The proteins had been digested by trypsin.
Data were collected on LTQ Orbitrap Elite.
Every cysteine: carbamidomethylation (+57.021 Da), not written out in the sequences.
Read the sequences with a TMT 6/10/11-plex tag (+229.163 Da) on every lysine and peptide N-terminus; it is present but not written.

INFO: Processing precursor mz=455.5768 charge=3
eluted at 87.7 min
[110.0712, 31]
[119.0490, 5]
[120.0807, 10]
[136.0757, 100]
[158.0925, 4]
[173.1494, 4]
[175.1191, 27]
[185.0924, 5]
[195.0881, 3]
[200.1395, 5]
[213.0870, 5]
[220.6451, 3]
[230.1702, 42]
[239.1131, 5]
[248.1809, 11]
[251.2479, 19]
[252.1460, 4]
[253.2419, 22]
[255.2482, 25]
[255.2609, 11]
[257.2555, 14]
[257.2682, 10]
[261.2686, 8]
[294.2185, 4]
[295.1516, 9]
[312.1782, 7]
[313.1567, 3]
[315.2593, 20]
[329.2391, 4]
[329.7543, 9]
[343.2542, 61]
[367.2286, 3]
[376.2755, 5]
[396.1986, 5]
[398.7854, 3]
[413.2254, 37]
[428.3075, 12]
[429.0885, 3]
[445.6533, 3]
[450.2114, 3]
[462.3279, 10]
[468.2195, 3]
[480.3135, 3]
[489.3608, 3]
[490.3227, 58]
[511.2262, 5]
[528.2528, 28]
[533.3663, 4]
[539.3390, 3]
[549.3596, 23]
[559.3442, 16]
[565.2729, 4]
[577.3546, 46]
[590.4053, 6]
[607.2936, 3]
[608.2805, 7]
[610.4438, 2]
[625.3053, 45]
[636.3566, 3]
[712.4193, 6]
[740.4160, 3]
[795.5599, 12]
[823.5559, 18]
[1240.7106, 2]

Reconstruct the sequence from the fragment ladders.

The precursor's neutral mass is 1363.709 Da, given m/z 455.5768 and charge 3+.

With water plus a proton (19.018) as the starting point, the y ladder from the C-terminus reads:
y1 175.1191: +156.1013 = R
y2 312.1782: +137.0591 = H
y3 413.2254: +101.0472 = T
y4 528.2528: +115.0274 = D
y5 625.3053: +97.0525 = P
From the last y ion to the whole peptide (MH+): 739.41 = an unresolved gap

b ladder, starting at 1.007 for a proton, read from the N-terminus:
b1 343.2542: +342.2469 = L/I with the terminal +229.16
b2 490.3227: +147.0685 = F
b3 577.3546: +87.0319 = S
b4 740.4160: +163.0614 = Y

LFSYPDTHR, calculated mass 1363.709 Da, is the peptide that was matched. Telling L from I takes more than these masses.

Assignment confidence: 99%
Peaks accounted for:
175.1191	y1
312.1782	y2
413.2254	y3
528.2528	y4
625.3053	y5
313.1567	y5^2
343.2542	b1
490.3227	b2
577.3546	b3
740.4160	b4
158.0925	y1-NH3
295.1516	y2-NH3
396.1986	y3-NH3
511.2262	y4-NH3
607.2936	y5-H2O
608.2805	y5-NH3
559.3442	b3-H2O
315.2593	a1
462.3279	a2
549.3596	a3
712.4193	a4
185.0924	PD-CO internal
213.0870	PD internal
239.1131	TH internal
110.0712	H immonium
120.0807	F immonium
136.0757	Y immonium
230.1702	cleaved tag